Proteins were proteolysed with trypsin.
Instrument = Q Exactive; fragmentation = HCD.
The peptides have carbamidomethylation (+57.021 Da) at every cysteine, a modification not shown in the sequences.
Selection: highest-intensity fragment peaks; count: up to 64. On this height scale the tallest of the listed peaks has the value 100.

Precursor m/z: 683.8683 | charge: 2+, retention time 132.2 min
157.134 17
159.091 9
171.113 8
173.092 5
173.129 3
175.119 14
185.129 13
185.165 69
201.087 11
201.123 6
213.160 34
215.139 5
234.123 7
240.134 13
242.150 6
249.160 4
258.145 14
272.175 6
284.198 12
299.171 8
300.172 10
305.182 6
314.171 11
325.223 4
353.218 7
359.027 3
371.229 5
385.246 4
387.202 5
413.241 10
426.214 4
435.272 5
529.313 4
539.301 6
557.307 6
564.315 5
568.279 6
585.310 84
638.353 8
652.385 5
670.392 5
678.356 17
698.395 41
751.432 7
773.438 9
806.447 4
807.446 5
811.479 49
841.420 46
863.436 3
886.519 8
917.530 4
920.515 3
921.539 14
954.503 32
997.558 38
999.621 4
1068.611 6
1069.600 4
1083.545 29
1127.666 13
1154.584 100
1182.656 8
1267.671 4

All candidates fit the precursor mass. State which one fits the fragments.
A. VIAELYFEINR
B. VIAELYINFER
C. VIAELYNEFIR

Result: C, VIAELYNEFIR. Counting the matched b and y ions gives 10 for A, 10 for B and 12 for C.

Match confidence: very likely, 90%
Identified fragments: y9 (1154.584), a2 (185.165), y6 (841.420), b2 (213.160), y7 (954.503), y8 (1083.545), y5 (678.356), internal IA-CO (157.134), y1 (175.119), internal IA (185.129), b3 (284.198), internal IAE (314.171), internal AE (201.087), b4 (413.241), y4 (564.315), y3 (435.272), internal AE-CO (173.092), y10 (1267.671), a4 (385.246)
Probable second peptide in the scan: GLSLWLLPANQR, charge 2, m/z 684.40; its peaks: b2 (171.113), b3 (258.145), b4 (371.229), b5 (557.307), y5 (585.310), b6 (670.392), y6 (698.395), y7 (811.479), y8 (997.558)